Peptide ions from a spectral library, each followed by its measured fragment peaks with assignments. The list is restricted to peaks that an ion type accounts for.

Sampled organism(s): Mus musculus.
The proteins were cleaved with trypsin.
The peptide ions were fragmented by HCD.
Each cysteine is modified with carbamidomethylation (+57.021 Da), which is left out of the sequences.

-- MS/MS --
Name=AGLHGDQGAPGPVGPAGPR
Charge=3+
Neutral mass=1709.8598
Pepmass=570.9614
m/z | intensity | Annotation
--- | --- | ---
101.071 | 5 | a2
110.072 | 25 | imm. H
127.087 | 14 | PG-CO internal
155.081 | 32 | PG internal
169.134 | 34 | PV-CO internal
175.119 | 8 | y1
197.128 | 14 | PV internal
223.155 | 9 | LH-CO internal
249.144 | 5 | y5 2+
251.150 | 9 | LH internal
252.134 | 4 | PGP internal
254.150 | 4 | GPV internal
310.114 | 6 | HGD internal
312.166 | 5 | y3-NH3
329.192 | 7 | y3
351.204 | 7 | PGPV internal
368.672 | 4 | b8 2+
375.716 | 54 | y8 2+
379.208 | 11 | b4
400.230 | 5 | y4
404.227 | 10 | y9 2+
408.223 | 6 | PGPVG internal
436.229 | 4 | b5
452.753 | 54 | y10 2+
472.221 | 4 | b11-H2O 2+
497.283 | 42 | y5
533.247 | 4 | b6-H2O
537.276 | 4 | y6-NH3
551.257 | 6 | b6
554.304 | 100 | y6
653.372 | 24 | y7
679.316 | 7 | b7
708.340 | 4 | a8
718.326 | 5 | b8-H2O
719.313 | 7 | b8-NH3
736.337 | 40 | b8
750.425 | 42 | y8
779.380 | 22 | a9
789.361 | 7 | b9-H2O
790.353 | 5 | b9-NH3
807.372 | 65 | b9
807.448 | 48 | y9
904.499 | 59 | y10
961.448 | 13 | b11
Reliability: high, 99%

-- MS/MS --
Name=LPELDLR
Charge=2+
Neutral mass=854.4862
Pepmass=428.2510
m/z | intensity | Annotation
--- | --- | ---
102.055 | 3 | imm. E
175.119 | 12 | y1
183.149 | 14 | a2
199.108 | 21 | PE-CO internal
201.123 | 8 | LD-CO internal
209.092 | 3 | PE-H2O internal
211.144 | 14 | b2
215.139 | 9 | EL-CO internal
227.103 | 26 | PE internal
229.118 | 3 | LD internal
243.134 | 6 | EL internal
271.176 | 4 | y2-NH3
288.203 | 100 | y2
312.191 | 3 | a3
340.186 | 6 | b3
362.703 | 3 | y6-H2O 2+
371.708 | 55 | y6 2+
403.230 | 9 | y3
455.214 | 18 | PELD internal
516.314 | 30 | y4
627.345 | 5 | y5-H2O
645.357 | 42 | y5
742.410 | 28 | y6
Reliability: high, 99%